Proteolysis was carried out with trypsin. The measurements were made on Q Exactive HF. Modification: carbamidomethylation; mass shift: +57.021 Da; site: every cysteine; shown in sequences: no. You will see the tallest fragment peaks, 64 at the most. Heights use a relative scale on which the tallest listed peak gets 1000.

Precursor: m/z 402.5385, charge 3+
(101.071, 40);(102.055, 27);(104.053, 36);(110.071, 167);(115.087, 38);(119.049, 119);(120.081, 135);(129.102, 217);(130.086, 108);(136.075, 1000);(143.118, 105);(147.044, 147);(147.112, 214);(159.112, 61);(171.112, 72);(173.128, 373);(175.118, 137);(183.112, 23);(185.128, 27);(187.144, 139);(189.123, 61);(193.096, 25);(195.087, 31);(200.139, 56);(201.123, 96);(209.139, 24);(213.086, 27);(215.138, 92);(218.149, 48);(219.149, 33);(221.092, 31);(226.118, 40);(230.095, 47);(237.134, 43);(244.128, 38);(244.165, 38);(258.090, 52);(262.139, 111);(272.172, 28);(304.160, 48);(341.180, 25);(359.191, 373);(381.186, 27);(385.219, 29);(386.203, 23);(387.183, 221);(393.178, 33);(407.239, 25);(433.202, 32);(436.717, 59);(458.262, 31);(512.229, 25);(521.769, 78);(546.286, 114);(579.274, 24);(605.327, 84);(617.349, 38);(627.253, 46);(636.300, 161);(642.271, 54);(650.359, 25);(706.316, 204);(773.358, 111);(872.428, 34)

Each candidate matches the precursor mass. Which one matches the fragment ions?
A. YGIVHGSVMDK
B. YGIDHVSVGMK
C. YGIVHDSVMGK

A, which is YGIVHGSVMDK.

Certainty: secure, 99%
Matched peaks: 136.075: imm. Y, 387.183: y7++, 129.102: y1-H2O+, 147.112: y1+, 110.071: imm. H, 636.300: y6+, 262.139: y2+, 773.358: y7+, 130.086: y1-NH3+, 143.118: GI-CO internal, 521.769: y10++, 171.112: GI internal, 436.717: y8++, 237.134: VH internal, 244.128: y2-H2O+, 104.053: imm. M, 872.428: y8+, 393.178: y3+, 195.087: HG internal, 221.092: b2+, 381.186: VHGS internal, 193.096: a2+, 407.239: GIVH internal, 579.274: y5+, 209.139: VH-CO internal